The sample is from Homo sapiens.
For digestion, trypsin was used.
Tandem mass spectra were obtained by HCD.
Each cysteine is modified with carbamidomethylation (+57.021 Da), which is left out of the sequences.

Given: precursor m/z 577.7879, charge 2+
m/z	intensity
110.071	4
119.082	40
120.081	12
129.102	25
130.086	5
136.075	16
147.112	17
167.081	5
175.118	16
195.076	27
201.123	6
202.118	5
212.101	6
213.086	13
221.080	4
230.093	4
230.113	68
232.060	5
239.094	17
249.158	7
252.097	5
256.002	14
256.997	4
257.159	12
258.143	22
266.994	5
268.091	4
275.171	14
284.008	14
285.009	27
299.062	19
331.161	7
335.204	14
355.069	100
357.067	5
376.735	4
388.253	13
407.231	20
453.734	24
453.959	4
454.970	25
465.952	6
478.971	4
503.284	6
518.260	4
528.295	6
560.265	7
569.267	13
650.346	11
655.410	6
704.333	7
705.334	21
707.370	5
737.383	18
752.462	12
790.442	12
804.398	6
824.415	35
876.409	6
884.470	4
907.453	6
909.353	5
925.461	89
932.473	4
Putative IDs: {"TQTSSFDIQK": "secure"}
Modified residues: none | Formula: C49H79N13O19 | Monoisotopic mass: 1153.5615 Da | Precursor error: -0.2 ppm | Bond coverage: 8 of 9 | Source protein: Chromodomain-helicase-DNA-binding protein 9 (CHD9, Q3L8U1) | Protein positions: 1589-1598 | Protein's organism: Homo sapiens | Stretches of unproven order: T1-Q2
Assigned peaks: 147.112 [y1 +K], 275.171 [y2 +Q], 388.253 [y3 +I], 503.284 [y4 +D], 650.346 [y5 +F], 737.383 [y6 +S], 824.415 [y7 +S], 925.461 [y8 +T], 230.113 [b2 +TQ], 331.161 [b3 +T], 129.102 [y1-H2O], 130.086 [y1-NH3], 257.159 [y2-H2O], 258.143 [y2-NH3], 907.453 [y8-H2O], 518.260 [y9-H2O++], 212.101 [b2-H2O], 213.086 [b2-NH3], 202.118 [a2], 120.081 [imm F]